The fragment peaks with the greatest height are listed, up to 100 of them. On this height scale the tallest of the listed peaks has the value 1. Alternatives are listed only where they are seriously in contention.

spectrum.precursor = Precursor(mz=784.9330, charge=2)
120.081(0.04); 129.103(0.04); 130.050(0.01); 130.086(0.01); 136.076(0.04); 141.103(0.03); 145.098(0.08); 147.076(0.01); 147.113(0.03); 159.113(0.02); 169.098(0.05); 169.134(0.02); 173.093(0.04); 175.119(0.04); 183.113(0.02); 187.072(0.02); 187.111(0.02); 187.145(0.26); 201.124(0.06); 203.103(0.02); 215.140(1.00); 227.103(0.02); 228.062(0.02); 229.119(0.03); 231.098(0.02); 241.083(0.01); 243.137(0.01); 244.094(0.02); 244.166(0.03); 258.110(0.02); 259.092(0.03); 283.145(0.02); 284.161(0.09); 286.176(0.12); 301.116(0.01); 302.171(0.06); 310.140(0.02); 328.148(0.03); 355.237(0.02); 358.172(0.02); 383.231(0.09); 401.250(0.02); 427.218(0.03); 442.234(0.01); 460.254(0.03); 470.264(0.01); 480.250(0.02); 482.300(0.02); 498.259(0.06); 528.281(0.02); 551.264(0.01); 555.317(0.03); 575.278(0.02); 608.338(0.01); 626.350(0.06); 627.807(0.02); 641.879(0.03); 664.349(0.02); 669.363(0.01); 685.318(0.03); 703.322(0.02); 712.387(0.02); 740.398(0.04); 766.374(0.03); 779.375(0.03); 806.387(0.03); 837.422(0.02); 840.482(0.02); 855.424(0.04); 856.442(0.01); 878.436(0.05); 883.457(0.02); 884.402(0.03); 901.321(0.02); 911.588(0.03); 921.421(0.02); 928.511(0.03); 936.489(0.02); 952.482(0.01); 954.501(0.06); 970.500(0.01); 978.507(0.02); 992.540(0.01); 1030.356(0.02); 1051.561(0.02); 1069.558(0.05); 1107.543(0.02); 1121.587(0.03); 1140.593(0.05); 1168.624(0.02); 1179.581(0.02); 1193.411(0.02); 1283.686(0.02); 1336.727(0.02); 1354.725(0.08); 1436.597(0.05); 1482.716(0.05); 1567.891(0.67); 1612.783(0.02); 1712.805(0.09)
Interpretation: TISVVDNKPETVAPV
Estimated confidence: 99%
Mods: none
Monoisotopic mass: 1567.8457 Da
Precursor mass error: +3.6 ppm
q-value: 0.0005
From protein: Uncharacterized protein (SMACR_05393, A0A8S8ZQY0)
Protein positions: 140-154
Taxon: Sordaria macrospora
Observed mass: 1567.851 Da
Peptide ends: one end was not made by the enzyme
Order taken from the database: T1-I2, D6-N7, P9-V12, P14-V15
Ions assigned: 187.145 (a(2)), 215.140 (b(2)), 284.161 (b(3)-H2O), 286.176 (y(3)), 302.171 (b(3)), 310.140 (int(PET-H2O)), 328.148 (int(PET)), 358.172 (int(DNK)), 383.231 (b(4)-H2O), 427.218 (int(PETV)), 482.300 (b(5)-H2O), 498.259 (int(PETVA)), 712.387 (y(7)), 840.482 (y(8)), 1069.558 (y(10)), 1168.624 (y(11)), 1283.686 (b(12)), 1354.725 (b(13))

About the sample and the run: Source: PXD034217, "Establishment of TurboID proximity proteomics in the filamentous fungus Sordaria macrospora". Sample from Sordaria macrospora. Peptides were generated by digestion with trypsin. Measured on Q Exactive HF. The software merged each recognised isotope cluster into one peak at charge 1.